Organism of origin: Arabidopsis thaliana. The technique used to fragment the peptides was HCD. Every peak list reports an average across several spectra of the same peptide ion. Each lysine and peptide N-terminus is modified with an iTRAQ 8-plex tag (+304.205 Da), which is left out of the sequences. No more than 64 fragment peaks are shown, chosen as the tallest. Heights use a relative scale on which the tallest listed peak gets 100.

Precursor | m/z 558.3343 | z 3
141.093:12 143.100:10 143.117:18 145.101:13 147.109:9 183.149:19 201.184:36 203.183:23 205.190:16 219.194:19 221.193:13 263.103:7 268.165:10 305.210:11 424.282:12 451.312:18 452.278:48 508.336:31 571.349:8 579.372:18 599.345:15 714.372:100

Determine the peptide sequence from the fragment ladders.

The precursor appears at m/z 558.3343 with charge 3+; its neutral mass is 1671.981 Da.

y series read C-terminus first; origin at water plus a proton (19.018):
y1 451.312: +432.294 = K(+304.21)
y2 508.336: +57.024 = G
y3 579.372: +71.036 = A
Gap between the last y ion and the whole peptide (MH+): 1093.62 = an unassigned stretch

b ions read from the N-terminal end; the starting point is a proton (1.007):
b1 452.278: +451.271 = F with the terminal +304.21
b2 599.345: +147.067 = F
b3 714.372: +115.027 = D

Between the cleavages of b 714.372 and y 579.372, by the precursor mass: 380.25 = an unassigned stretch

These steps get as far as FFD(380.25 Da)AGK, leaving the gaps open.

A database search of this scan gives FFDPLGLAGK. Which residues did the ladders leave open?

The gap of 380.25 is PLGL, calculated 380.242.
The peptide's calculated mass is 1671.981 Da.

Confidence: 99%
Explained peaks: b3 at 714.37, b1 at 452.28, y2 at 508.34, y1 at 451.31, y3 at 579.37, b2 at 599.35, a1 at 424.28, cleaved tag at 305.21, internal-PLG at 268.17, a2 at 571.35, internal-FD at 263.10